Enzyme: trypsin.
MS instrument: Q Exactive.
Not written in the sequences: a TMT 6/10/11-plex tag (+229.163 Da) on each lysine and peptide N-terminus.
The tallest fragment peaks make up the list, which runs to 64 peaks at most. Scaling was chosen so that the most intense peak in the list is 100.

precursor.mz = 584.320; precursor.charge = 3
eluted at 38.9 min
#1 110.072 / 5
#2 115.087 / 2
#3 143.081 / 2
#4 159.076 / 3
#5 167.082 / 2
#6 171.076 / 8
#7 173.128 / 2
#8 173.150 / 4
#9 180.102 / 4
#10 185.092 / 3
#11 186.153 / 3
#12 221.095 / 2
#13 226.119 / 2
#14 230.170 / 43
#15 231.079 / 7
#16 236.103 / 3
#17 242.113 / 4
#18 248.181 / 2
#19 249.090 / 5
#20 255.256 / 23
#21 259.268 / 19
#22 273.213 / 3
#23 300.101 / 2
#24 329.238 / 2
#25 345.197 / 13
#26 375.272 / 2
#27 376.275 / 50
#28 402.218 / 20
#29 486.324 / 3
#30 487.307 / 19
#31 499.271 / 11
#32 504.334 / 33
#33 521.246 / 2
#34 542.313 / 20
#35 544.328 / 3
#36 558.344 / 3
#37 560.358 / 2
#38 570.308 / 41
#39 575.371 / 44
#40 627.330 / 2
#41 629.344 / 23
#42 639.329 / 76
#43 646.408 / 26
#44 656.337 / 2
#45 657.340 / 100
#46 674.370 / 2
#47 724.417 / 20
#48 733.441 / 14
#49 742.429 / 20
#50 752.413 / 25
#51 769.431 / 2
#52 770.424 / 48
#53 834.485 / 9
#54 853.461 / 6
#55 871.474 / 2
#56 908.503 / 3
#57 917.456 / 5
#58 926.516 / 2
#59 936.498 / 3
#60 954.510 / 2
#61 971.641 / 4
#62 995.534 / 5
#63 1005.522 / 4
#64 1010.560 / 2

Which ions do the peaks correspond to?
int(AA-28): 115.087
int(AA): 143.081
int(AS): 159.076
int(M(ox)T-28): 221.095
int(GPA): 226.119
whole tag: 230.170
int(M(ox)T-18): 231.079
int(M(ox)T): 249.090
b1: 345.197
y1: 376.275
b2: 402.218
y2-18: 486.324
y2-17: 487.307
b3: 499.271
y2: 504.334
a4: 542.313
y3-17: 558.344
b4: 570.308
y3: 575.371
a5: 629.344
b5-18: 639.329
y4: 646.408
b5: 657.340
y5: 733.441
a6: 742.429
b6-18: 752.413
b6: 770.424
y6: 834.485
b7-64: 853.461
b7: 917.456
b8-64: 954.510

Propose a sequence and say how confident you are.
DGPASLM(ox)TSAAQK
Certainty: 99%

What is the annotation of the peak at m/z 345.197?
What appears at m/z 345.197 is b1, namely the first residue (D), charge 1+.

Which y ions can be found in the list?
y1, y2, y3, y4, y5 and y6.